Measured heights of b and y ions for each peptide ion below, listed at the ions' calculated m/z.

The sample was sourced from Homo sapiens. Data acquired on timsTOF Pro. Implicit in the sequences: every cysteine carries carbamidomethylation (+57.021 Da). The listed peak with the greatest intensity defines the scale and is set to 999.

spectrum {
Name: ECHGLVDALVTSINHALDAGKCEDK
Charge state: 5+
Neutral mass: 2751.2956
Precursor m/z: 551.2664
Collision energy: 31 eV
mass | height | Annotation
262.140 | 261 | y2+
290.081 | 302 | b2+
299.126 | 64 | b5++
340.158 | 151 | y5++
368.668 | 215 | y6++
391.182 | 418 | y3+
404.187 | 226 | y7++
406.174 | 302 | b7++
427.139 | 459 | b3+
441.692 | 180 | b8++
484.161 | 593 | b4+
551.213 | 534 | y4+
553.761 | 256 | y10++
597.245 | 436 | b5+
622.290 | 209 | y11++
679.308 | 134 | y5+
679.312 | 360 | y12++
696.313 | 290 | b6+
735.854 | 296 | y13++
736.329 | 279 | y6+
779.370 | 244 | y14++
807.367 | 749 | y7+
811.340 | 360 | b7+
829.894 | 999 | y15++
879.428 | 261 | y16++
882.377 | 331 | b8+
922.393 | 163 | y8+
971.489 | 128 | y18++
973.475 | 58 | b18++
995.461 | 290 | b9+
1035.478 | 64 | y9+
1037.505 | 64 | b20++
1106.515 | 75 | y10+
1195.578 | 75 | b11+
1243.574 | 64 | y11+
}

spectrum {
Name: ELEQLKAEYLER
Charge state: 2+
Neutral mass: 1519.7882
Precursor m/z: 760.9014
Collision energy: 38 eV
mass | height | Annotation
243.134 | 684 | b2+
372.177 | 630 | b3+
417.246 | 397 | y3+
500.235 | 671 | b4+
580.309 | 602 | y4+
613.319 | 944 | b5+
709.352 | 999 | y5+
741.414 | 315 | b6+
780.389 | 794 | y6+
812.451 | 137 | b7+
908.484 | 643 | y7+
1021.568 | 315 | y8+
1104.557 | 753 | b9+
1149.626 | 410 | y9+
}

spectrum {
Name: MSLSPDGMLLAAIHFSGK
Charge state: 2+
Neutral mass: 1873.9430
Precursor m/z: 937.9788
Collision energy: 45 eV
mass | height | Annotation
291.166 | 979 | y3+
419.196 | 761 | b4+
438.235 | 623 | y4+
575.294 | 504 | y5+
688.297 | 425 | b7+
688.378 | 228 | y6+
759.415 | 772 | y7+
819.338 | 999 | b8+
830.452 | 653 | y8+
1456.762 | 109 | y14+
1656.878 | 386 | y16+
}

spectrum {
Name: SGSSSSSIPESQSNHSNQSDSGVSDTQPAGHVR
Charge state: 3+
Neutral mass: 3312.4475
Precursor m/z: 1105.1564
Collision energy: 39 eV
mass | height | Annotation
411.246 | 753 | y3+
493.189 | 883 | b6+
539.305 | 391 | y5+
636.358 | 999 | y6+
693.305 | 550 | b8+
764.416 | 145 | y7+
865.464 | 536 | y8+
1090.489 | 405 | y21++
1310.645 | 927 | y13+
1311.082 | 290 | y25++
}

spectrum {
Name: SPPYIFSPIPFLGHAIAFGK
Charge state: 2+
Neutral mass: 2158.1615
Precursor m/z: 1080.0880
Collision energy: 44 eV
mass | height | Annotation
282.145 | 382 | b3+
351.203 | 245 | y3+
422.240 | 431 | y4+
445.208 | 548 | b4+
535.324 | 235 | y5+
558.292 | 999 | b5+
606.361 | 490 | y6+
705.361 | 979 | b6+
792.393 | 490 | b7+
800.441 | 225 | y8+
1002.529 | 372 | b9+
1099.582 | 245 | b10+
1157.647 | 382 | y11+
1246.651 | 245 | b11+
1270.731 | 284 | y12+
1367.783 | 264 | y13+
1454.815 | 98 | y14+
}

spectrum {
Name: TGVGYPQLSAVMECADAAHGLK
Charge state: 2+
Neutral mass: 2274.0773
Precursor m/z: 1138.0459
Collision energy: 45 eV
mass | height | Annotation
260.197 | 639 | y2+
315.166 | 302 | b4+
317.218 | 999 | y3+
454.277 | 418 | y4+
478.230 | 139 | b5+
525.314 | 116 | y5+
596.352 | 523 | y6+
703.341 | 116 | b7+
711.378 | 116 | y7+
782.416 | 314 | y8+
816.425 | 476 | b8+
903.457 | 465 | b9+
942.446 | 279 | y9+
1071.489 | 290 | y10+
1301.598 | 302 | y12+
}

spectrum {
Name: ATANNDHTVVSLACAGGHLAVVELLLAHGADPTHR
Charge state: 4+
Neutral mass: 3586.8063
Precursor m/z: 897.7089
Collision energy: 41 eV
mass | height | Annotation
413.226 | 90 | y3+
445.715 | 336 | y8++
472.215 | 393 | b5+
481.234 | 459 | y9++
510.278 | 999 | y4+
537.776 | 360 | y10++
587.242 | 180 | b6+
594.318 | 385 | y11++
612.304 | 393 | b12++
625.305 | 491 | y5+
647.823 | 360 | b13++
650.860 | 82 | y12++
696.342 | 172 | y6+
715.381 | 287 | y13++
724.301 | 328 | b7+
753.364 | 475 | y7+
814.449 | 82 | y15++
820.378 | 172 | b17++
825.349 | 262 | b8+
849.968 | 246 | y16++
888.908 | 418 | b18++
890.423 | 115 | y8+
924.417 | 352 | b9+
945.450 | 180 | b19++
961.460 | 180 | y9+
975.039 | 778 | y18++
980.968 | 590 | b20++
1003.550 | 295 | y19++
1030.503 | 213 | b21++
1032.061 | 393 | y20++
1067.579 | 115 | y21++
1080.037 | 508 | b22++
1110.517 | 221 | b11+
1144.558 | 442 | b23++
1147.595 | 336 | y22++
1183.113 | 344 | y23++
1187.628 | 197 | y11+
1257.642 | 90 | b25++
1283.171 | 197 | y25++
1349.703 | 188 | b27++
1429.755 | 82 | y13+
1528.823 | 295 | y14+
}

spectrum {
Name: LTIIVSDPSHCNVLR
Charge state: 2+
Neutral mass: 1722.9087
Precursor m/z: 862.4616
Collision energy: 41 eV
mass | height | Annotation
215.139 | 446 | b2+
328.223 | 511 | b3+
387.271 | 327 | y3+
441.307 | 999 | b4+
501.314 | 137 | y4+
540.376 | 416 | b5+
627.408 | 369 | b6+
661.345 | 404 | y5+
742.435 | 65 | b7+
798.404 | 202 | y6+
885.436 | 196 | y7+
926.519 | 274 | b9+
982.489 | 399 | y8+
1063.578 | 291 | b10+
1097.516 | 375 | y9+
1184.548 | 345 | y10+
1283.616 | 178 | y11+
1396.700 | 315 | y12+
}

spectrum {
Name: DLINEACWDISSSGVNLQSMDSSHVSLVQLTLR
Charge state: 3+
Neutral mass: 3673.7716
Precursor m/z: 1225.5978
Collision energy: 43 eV
mass | height | Annotation
229.118 | 392 | b2+
342.202 | 438 | b3+
389.251 | 200 | y3+
456.245 | 423 | b4+
502.335 | 392 | y4+
583.356 | 599 | y10++
585.288 | 384 | b5+
630.393 | 553 | y5+
656.325 | 538 | b6+
670.388 | 715 | y12++
727.902 | 323 | y13++
729.462 | 400 | y6+
816.356 | 561 | b7+
836.938 | 307 | y15++
842.546 | 77 | y7+
900.967 | 423 | y16++
929.578 | 300 | y8+
957.509 | 330 | y17++
1002.435 | 569 | b8+
1014.531 | 492 | y18++
1028.646 | 77 | y9+
1064.065 | 277 | y19++
1092.576 | 346 | y20++
1117.462 | 323 | b9+
1136.092 | 999 | y21++
1179.608 | 400 | y22++
1223.124 | 661 | y23++
1230.546 | 161 | b10+
1279.666 | 307 | y24++
1317.578 | 77 | b11+
1324.074 | 369 | b24++
1337.179 | 277 | y25++
1373.608 | 77 | b25++
1404.610 | 77 | b12+
1417.124 | 300 | b26++
1430.219 | 85 | y26++
1510.234 | 215 | y27++
1523.200 | 161 | b28++
1545.753 | 284 | y28++
1610.274 | 307 | y29++
1667.296 | 307 | y30++
1694.295 | 353 | b31++
}

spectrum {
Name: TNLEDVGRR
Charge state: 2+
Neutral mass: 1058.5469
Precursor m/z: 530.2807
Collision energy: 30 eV
mass | height | Annotation
216.098 | 220 | b2+
329.182 | 619 | b3+
331.220 | 310 | y2+
388.242 | 999 | y3+
458.225 | 539 | b4+
487.310 | 609 | y4+
573.251 | 400 | b5+
602.337 | 450 | y5+
731.379 | 619 | y6+
844.464 | 839 | y7+
885.442 | 609 | b8+
}

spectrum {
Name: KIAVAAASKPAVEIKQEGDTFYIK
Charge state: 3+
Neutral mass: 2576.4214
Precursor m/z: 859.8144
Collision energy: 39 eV
mass | height | Annotation
260.197 | 677 | y2+
412.292 | 395 | b4+
469.295 | 500 | b10++
483.329 | 260 | b5+
504.814 | 853 | b11++
554.366 | 520 | b6+
614.814 | 552 | y10++
618.869 | 687 | b13++
625.403 | 239 | b7+
671.356 | 437 | y11++
671.376 | 250 | y5+
712.435 | 104 | b8+
739.459 | 999 | b15++
785.412 | 510 | y13++
820.930 | 666 | y14++
840.530 | 104 | b9+
843.425 | 395 | y7+
869.457 | 104 | y15++
972.467 | 219 | y8+
977.020 | 552 | y17++
1004.557 | 427 | b20++
1012.539 | 250 | y18++
1048.057 | 104 | y19++
1078.092 | 291 | b21++
1083.576 | 437 | y20++
1100.526 | 239 | y9+
1133.110 | 219 | y21++
1159.623 | 208 | b22++
1168.628 | 104 | y22++
1225.171 | 104 | y23++
}

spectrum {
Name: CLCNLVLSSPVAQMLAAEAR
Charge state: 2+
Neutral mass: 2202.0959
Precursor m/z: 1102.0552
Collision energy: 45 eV
mass | height | Annotation
375.199 | 452 | y3+
434.153 | 736 | b3+
446.236 | 757 | y4+
517.273 | 999 | y5+
548.196 | 463 | b4+
630.357 | 494 | y6+
661.280 | 936 | b5+
760.348 | 757 | b6+
761.397 | 116 | y7+
873.432 | 568 | b7+
889.456 | 715 | y8+
960.464 | 652 | b8+
960.493 | 116 | y9+
1047.496 | 105 | b9+
1059.562 | 231 | y10+
1156.614 | 126 | y11+
1243.617 | 379 | b11+
1243.646 | 431 | y12+
1330.678 | 137 | y13+
1443.762 | 252 | y14+
1542.831 | 126 | y15+
}

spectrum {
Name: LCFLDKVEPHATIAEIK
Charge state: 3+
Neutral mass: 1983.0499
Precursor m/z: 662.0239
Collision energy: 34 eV
mass | height | Annotation
260.197 | 341 | y2+
274.122 | 965 | b2+
373.226 | 128 | y7++
389.202 | 115 | b6++
389.239 | 260 | y3+
421.190 | 265 | b3+
441.756 | 529 | y8++
460.277 | 521 | y4+
490.282 | 760 | y9++
503.257 | 107 | b8++
534.274 | 316 | b4+
551.784 | 149 | b9++
554.803 | 188 | y10++
573.361 | 252 | y5+
604.338 | 585 | y11++
620.313 | 538 | b10++
649.301 | 350 | b5+
655.832 | 252 | b11++
668.385 | 235 | y12++
674.408 | 491 | y6+
706.356 | 999 | b12++
725.899 | 897 | y13++
745.445 | 580 | y7+
762.898 | 94 | b13++
777.396 | 154 | b6+
782.441 | 606 | y14++
798.416 | 376 | b14++
855.975 | 457 | y15++
862.937 | 252 | b15++
876.465 | 213 | b7+
882.504 | 303 | y8+
919.479 | 132 | b16++
935.990 | 158 | y16++
979.557 | 235 | y9+
1005.507 | 278 | b8+
1108.600 | 384 | y10+
1207.668 | 265 | y11+
1239.619 | 47 | b10+
1450.790 | 132 | y13+
}